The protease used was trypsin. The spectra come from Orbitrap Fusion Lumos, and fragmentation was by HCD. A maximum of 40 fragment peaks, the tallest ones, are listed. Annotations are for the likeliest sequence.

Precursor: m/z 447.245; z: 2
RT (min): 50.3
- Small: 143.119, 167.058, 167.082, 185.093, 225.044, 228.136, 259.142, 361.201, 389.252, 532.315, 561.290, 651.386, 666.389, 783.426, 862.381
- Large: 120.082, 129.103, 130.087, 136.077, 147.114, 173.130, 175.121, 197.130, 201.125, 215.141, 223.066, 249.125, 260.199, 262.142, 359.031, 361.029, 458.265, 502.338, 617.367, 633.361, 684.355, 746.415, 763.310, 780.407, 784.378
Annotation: 120.082 = immonium F | 175.121 = y1 | 249.125 = a2 | 259.142 = y2-NH3 | 389.252 = y3 | 502.338 = y4 | 617.367 = y5 | 746.415 = y6
Best match: FEDLITR
Probability correct: 99%
PTMs: none
Elemental formula: C40H64N10O13
Monoisotopic mass: 892.4654 Da